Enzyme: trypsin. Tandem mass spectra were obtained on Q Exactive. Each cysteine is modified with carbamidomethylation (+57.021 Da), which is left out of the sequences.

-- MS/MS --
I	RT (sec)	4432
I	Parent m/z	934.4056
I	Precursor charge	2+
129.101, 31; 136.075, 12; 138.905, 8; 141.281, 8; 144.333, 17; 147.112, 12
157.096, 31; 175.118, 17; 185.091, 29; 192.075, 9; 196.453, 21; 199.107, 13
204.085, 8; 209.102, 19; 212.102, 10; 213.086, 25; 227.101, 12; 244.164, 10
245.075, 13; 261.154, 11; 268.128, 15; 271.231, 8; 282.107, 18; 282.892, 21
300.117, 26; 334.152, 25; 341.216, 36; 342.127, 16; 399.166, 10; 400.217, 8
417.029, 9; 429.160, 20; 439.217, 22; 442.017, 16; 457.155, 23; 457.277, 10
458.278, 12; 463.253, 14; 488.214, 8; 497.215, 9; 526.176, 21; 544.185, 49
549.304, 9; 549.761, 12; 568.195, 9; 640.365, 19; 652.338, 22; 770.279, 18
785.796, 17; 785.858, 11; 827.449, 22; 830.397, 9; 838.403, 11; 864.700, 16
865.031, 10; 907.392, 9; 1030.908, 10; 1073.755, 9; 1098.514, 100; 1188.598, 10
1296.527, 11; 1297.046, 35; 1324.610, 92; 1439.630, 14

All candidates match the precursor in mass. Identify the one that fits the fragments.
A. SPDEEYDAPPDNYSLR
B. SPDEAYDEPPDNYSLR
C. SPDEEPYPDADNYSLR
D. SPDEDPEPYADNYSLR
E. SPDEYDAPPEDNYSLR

SPDEDPEPYADNYSLR, candidate D.

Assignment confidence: 0.99
Fragment annotation: 136.08 imm Y; 157.10 a2; 175.12 y1; 185.09 b2; 199.11 int(PE-CO); 213.09 int(PD); 227.10 int(PE); 245.08 int(DE); 282.11 b3-H2O; 300.12 b3; 342.13 int(PDE); 429.16 b4; 457.16 int(PDED); 526.18 b5-H2O; 544.19 b5; 549.76 y9 2+; 652.34 y5; 770.28 b7; 838.40 y7; 1098.51 y9; 1324.61 y11; 1439.63 y12